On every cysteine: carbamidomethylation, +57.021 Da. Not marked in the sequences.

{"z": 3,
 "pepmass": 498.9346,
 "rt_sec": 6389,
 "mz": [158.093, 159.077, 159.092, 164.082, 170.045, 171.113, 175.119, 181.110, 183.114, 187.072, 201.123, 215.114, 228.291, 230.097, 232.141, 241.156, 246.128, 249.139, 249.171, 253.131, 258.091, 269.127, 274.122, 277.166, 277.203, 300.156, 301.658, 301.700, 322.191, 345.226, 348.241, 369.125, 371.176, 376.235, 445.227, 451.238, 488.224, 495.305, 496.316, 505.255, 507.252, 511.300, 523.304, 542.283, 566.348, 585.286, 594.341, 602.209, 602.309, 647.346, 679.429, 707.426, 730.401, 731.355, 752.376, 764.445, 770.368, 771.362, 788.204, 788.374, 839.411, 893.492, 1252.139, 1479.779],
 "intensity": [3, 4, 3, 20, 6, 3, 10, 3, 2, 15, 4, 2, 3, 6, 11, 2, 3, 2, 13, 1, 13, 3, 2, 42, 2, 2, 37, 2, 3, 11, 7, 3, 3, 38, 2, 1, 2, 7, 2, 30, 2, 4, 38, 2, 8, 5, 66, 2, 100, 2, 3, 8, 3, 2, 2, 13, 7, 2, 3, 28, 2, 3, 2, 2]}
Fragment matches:
158.093  y1-NH3
159.077  int. GE-CO
164.082  b1
171.113  int. IG
175.119  y1
187.072  int. GE
215.114  y2-NH3
230.097  int. PC-CO
232.141  y2
246.128  int. CI-CO
249.171  a2
253.131  y4^2+
258.091  int. PC
274.122  int. CI
277.166  b2
300.156  int. IGE
301.658  y5^2+
345.226  y3
348.241  a3
371.176  int. PCI
376.235  b3
451.238  y8^2+
505.255  y4
523.304  b4
566.348  a5
585.286  y5-NH3
594.341  b5
602.309  y5
679.429  a6
707.426  b6
731.355  y6
764.445  b7
770.368  y7-H2O
788.374  y7
893.492  b8
Proposed sequence: (+26)-HLVFAIGEPCIGR
Conf.: highly likely
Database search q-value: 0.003

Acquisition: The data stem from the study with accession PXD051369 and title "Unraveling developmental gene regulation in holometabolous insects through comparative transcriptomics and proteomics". The sample derives from Bombyx mori. Conditions of this sample: material: whole animal; time: egg, freshly laid (white); stage: egg. For digestion, trypsin was used. Run on Orbitrap Exploris 480, fragmented with HCD.